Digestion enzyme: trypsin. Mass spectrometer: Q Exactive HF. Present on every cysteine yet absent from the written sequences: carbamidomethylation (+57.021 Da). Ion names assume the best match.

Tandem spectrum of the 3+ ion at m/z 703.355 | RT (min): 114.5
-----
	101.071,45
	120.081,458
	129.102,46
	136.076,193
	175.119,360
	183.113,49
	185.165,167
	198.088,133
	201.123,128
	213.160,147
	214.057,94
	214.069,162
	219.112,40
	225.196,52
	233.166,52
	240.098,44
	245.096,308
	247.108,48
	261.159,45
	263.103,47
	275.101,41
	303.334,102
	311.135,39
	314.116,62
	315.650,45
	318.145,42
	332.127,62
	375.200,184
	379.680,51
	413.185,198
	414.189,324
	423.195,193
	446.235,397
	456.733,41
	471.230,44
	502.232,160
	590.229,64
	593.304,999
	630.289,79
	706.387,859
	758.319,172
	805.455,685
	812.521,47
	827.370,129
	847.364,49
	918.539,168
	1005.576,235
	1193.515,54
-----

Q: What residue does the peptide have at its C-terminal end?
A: R, that is, arginine.

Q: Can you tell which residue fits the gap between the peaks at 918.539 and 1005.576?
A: The difference is 87.037, which corresponds to serine (S), residue mass 87.032.

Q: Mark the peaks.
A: 175.119 [y1 +R], 375.200 [y3 +AE], 446.235 [y4 +A], 593.304 [y5 +F], 706.387 [y6 +L], 805.455 [y7 +V], 918.539 [y8 +L], 1005.576 [y9 +S], 275.101 [b2 +(pyro)-QY], 590.229 [b5 +APM(ox)], 847.364 [b8 +SVA], 758.319 [b7-H2O], 247.108 [a2], 318.145 [a3], 183.113 [SL-H2O internal], 185.165 [LV-CO internal], 201.123 [SL internal], 213.160 [LV internal], 219.112 [FA internal], 233.166 [LF-CO internal], 245.096 [PM(ox) internal], 261.159 [LF internal], 314.116 [PM(ox)S-H2O internal], 332.127 [PM(ox)S internal], 502.232 [PM(ox)SVA internal], 630.289 [PM(ox)SVAQ internal], 101.071 [Q immonium], 120.081 [F immonium], 136.076 [Y immonium]

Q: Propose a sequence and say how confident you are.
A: (pyro)-QYAPM(ox)SVAQQSLVLFAAER - 99%